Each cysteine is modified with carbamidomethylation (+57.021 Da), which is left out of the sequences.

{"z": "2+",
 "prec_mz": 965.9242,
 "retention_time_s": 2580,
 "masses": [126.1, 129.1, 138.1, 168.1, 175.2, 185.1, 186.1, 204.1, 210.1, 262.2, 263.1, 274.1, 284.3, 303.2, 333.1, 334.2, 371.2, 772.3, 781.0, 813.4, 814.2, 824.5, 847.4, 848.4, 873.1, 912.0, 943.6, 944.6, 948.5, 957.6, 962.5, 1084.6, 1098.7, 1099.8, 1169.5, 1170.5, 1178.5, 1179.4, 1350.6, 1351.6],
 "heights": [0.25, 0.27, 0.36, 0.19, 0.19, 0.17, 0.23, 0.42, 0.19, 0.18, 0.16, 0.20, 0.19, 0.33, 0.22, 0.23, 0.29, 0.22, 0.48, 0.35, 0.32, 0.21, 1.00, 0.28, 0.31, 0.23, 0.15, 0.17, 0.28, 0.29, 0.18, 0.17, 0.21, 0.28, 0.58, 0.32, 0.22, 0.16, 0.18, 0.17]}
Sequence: WPSPLGDSEDPSSTGDGAR (prob. 99%)
Elemental formula: C80H119N23O33 | Calculated mass: 1929.8341 Da | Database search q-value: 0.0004 | Species: Homo sapiens | Measured neutral mass: 1929.834 Da | Order taken from the database: P4-L5, G6-D7, S8-E9, P11-D16, G17-A18
Assignments: 175.2 is y1, 284.3 is b2, 303.2 is y3, 371.2 is b3, 781.0 is y16(2+), 824.5 is y17(2+), 847.4 is y9, 848.4 is y9 iso1, 873.1 is y18(2+), 944.6 is y10-H2O, 962.5 is y10, 1084.6 is b10, 1178.5 is y12, 1179.4 is y12 iso1, 1350.6 is y14, 1351.6 is y14 iso1

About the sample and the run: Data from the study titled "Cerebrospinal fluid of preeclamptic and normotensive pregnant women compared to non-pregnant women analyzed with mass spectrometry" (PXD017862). Species of origin: Homo sapiens. The study asks whether pregnancy-related proteins in cerebrospinal fluid are associated with preeclampsia. CSF collected at spinal anesthesia from preeclamptic women, normotensive pregnant women and non-pregnant women was compared by label-free proteomics. Cleavage enzyme: trypsin. Spectra from Orbitrap Fusion Lumos, fragmentation method HCD. The fragment scans are low resolution (about ±0.5 m/z).